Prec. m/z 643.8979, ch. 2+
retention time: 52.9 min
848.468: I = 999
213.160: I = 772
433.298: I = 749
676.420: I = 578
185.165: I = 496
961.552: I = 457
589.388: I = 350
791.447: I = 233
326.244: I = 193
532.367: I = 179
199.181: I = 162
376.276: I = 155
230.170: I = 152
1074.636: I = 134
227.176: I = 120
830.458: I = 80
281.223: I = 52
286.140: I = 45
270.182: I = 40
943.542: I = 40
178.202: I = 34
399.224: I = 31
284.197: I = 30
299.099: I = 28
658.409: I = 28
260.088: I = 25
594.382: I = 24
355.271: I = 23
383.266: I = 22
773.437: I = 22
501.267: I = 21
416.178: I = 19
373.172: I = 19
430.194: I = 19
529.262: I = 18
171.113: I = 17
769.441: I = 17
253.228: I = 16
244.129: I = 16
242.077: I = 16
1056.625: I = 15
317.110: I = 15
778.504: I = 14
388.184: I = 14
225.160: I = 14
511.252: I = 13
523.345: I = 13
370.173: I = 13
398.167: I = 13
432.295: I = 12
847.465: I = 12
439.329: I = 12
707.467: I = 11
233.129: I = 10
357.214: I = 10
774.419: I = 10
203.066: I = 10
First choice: VIILGDSGVGK(tmt)
Match confidence: 0.99
Mods: a TMT 6/10/11-plex tag on K11 | Molecular formula: C55[13C]4H104N13[15N]O17 | Error: +0.3 ppm | Backbone bonds with an ion: 9 of 10 | Protein: Ras-related protein Rab-7a (Rab7a, P51150) | Residues: 11-21
Fragment assignments: int. LG (171.113); a2+ (185.165); int. II-CO (199.181); int. DS (203.066); b2+ (213.160); int. II (227.176); intact tag (230.170); int. GDS-H2O (242.077); int. SGV (244.129); int. GDS (260.088); int. ILG (284.197); int. LGD (286.140); int. GDSG (317.110); b3+ (326.244); int. LGDS (373.172); y1+ (376.276); int. ILGD (399.224); y2+ (433.298); b4+ (439.329); y3+ (532.367); y4+ (589.388); y5-H2O+ (658.409); y5+ (676.420); y6-H2O+ (773.437); y6-NH3+ (774.419); y6+ (791.447); y7-H2O+ (830.458); y7+ (848.468); y8-H2O+ (943.542); y8+ (961.552); y9-H2O+ (1056.625); y9+ (1074.636)

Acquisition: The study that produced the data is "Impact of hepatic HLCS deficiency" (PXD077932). Species of origin: Mus musculus. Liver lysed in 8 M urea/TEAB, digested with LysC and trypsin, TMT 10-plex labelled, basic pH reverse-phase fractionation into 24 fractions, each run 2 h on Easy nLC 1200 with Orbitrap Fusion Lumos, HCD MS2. Recorded for this sample: run type: fraction series; material: liver; genotype: Hlcs floxed; time: 24 h fasted; tmt mix: eGFP-injected control and iCre-injected Hlcs liver knockout; fraction: 3. Proteins were digested with trypsin. Which instrument and fragmentation? Orbitrap Fusion Lumos and HCD.